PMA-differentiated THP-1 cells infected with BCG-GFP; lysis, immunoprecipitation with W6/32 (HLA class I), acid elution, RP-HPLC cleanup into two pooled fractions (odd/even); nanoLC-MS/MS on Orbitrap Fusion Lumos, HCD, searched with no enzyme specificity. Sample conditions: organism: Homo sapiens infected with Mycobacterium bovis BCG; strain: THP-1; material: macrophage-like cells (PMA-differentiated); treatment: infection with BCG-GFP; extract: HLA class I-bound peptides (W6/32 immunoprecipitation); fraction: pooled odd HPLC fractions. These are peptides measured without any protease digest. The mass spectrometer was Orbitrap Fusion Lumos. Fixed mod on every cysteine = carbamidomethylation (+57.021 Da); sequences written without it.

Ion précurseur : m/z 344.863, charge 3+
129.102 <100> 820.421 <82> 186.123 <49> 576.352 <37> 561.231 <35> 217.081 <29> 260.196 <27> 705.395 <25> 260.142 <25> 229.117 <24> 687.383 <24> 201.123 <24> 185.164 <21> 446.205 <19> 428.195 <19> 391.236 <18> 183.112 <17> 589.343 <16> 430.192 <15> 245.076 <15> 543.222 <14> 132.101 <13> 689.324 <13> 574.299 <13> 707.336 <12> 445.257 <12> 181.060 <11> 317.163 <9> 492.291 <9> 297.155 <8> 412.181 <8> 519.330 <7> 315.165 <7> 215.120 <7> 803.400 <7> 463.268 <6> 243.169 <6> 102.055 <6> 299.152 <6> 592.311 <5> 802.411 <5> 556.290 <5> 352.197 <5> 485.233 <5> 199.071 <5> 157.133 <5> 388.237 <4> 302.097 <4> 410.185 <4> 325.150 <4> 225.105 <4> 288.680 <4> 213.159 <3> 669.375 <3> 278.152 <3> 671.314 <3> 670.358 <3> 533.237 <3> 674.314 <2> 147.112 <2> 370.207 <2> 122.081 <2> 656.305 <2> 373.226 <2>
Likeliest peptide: VLDEGKMKL, 99%
Modified residues: none; Elemental formula: C45H81N11O14S; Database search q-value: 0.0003; Observed mass: 1031.567 Da; Residues whose order the peaks leave open: V1-L2
Annotation: 132.101 -> y1 | 260.196 -> y2 | 391.236 -> y3 | 519.330 -> y4 | 576.352 -> y5 | 288.680 -> y5++ | 705.395 -> y6 | 820.421 -> y7 | 213.159 -> b2 | 243.169 -> y2-NH3 | 373.226 -> y3-H2O | 687.383 -> y6-H2O | 802.411 -> y7-H2O | 803.400 -> y7-NH3 | 185.164 -> a2 | 297.155 -> internal EGK-H2O | 302.097 -> internal DEG | 315.165 -> internal EGK | 317.163 -> internal GKM | 388.237 -> internal KMK | 430.192 -> internal DEGK | 445.257 -> internal GKMK | 446.205 -> internal EGKM | 102.055 -> immonium E